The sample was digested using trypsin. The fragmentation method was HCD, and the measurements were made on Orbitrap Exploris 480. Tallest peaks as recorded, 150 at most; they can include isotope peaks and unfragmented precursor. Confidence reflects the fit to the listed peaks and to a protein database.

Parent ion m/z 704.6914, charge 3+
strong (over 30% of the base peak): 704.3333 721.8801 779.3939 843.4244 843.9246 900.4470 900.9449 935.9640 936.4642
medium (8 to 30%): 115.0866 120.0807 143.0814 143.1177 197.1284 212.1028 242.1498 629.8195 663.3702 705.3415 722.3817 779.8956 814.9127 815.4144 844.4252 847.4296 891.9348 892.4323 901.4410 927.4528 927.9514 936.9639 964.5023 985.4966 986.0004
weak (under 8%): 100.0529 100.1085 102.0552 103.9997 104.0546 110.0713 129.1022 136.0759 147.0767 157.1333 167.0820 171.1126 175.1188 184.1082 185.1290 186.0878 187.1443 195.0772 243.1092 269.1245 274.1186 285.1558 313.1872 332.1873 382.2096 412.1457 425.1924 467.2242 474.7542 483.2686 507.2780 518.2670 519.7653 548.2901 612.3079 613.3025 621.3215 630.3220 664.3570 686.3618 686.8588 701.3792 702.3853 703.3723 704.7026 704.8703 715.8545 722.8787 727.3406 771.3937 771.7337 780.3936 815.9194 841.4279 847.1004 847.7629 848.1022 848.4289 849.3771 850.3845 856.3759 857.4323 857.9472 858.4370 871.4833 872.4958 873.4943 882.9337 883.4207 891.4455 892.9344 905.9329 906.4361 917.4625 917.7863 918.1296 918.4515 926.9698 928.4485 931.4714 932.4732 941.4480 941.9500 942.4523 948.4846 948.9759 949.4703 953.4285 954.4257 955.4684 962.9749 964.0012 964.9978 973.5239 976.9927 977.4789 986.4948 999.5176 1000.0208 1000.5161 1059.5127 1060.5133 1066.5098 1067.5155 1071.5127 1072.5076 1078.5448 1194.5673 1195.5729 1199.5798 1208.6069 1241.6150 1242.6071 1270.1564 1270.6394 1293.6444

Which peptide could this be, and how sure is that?
1) AAVANGADAIYFGLDRFNAR, probability 99%

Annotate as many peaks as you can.
a2 at 115.0866, immonium F at 120.0807, immonium Y at 136.0759, b2 at 143.0814, int(AV-CO) at 143.1177, int(AI-CO) at 157.1333, int(AV) at 171.1126, y1 at 175.1188, int(AI) at 185.1290, int(AN) at 186.0878, b3 at 242.1498, int(ANG) at 243.1092, int(VAN) at 285.1558, b4 at 313.1872, y5++ at 332.1873, b6-NH3 at 467.2242, y8++ at 474.7542, y9++ at 548.2901, y10++ at 629.8195, y10++ iso1 at 630.3220, y5 at 663.3702, y11++ at 686.3618, y11++ iso1 at 686.8588, y12++ at 721.8801, y12++ iso1 at 722.3817, y12++ iso2 at 722.8787, y13++ at 779.3939, y13++ iso1 at 779.8956, y13++ iso2 at 780.3936, y14++ at 814.9127, y14++ iso1 at 815.4144, y14++ iso2 at 815.9194, y15++ at 843.4244, y15++ iso1 at 843.9246, y15++ iso2 at 844.4252, y16-H2O++ at 891.4455, y16-NH3++ at 891.9348, y16-NH3++ iso1 at 892.4323, y16-NH3++ iso2 at 892.9344, y16++ at 900.4470, y16++ iso1 at 900.9449, y16++ iso2 at 901.4410, y17-NH3++ at 927.4528, y17-NH3++ iso1 at 927.9514, y17-NH3++ iso2 at 928.4485, y8-NH3 at 931.4714, y8-NH3 iso1 at 932.4732, y17++ at 935.9640, y17++ iso1 at 936.4642, y17++ iso2 at 936.9639, y18-NH3++ at 976.9927, y18++ at 985.4966, y18++ iso1 at 986.0004, y18++ iso2 at 986.4948, y9-NH3 at 1078.5448, y10-NH3 at 1241.6150

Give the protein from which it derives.
Peptidase U32 (Amuc_0917, B2UQL4), residues 32 to 51.

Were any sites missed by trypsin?
Missed sites: 1, after R16.